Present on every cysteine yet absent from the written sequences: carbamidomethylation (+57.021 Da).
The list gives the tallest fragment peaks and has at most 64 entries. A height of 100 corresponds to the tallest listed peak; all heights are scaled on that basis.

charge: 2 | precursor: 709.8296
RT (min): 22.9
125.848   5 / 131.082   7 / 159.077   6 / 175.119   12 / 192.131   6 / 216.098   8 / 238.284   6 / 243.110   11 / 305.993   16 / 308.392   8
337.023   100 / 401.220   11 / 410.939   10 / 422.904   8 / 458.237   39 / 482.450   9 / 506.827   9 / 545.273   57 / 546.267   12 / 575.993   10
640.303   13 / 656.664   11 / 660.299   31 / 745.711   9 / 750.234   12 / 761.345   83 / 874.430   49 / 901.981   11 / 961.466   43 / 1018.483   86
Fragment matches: y1 = 175.119; y3 = 401.220; y4 = 458.237; y5 = 545.273; y6 = 660.299; y7 = 761.345; y8 = 874.430; y9 = 961.466; y10 = 1018.483; b2 = 159.077; b3 = 216.098; b8-H2O = 640.303; a2 = 131.082; internal GGQ = 243.110
Proposed peptides:
- SAGGQGSLTDSGPER | 99%
Modified residues: none
Calculated mass: 1417.6433 Da
Intensity explained: 65%
Source protein: Alpha-taxilin (TXLNA, P40222)
Residues: 489-503
Measured neutral mass: 1417.645 Da

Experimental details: Organism of origin: Homo sapiens. How were the ions fragmented? By HCD.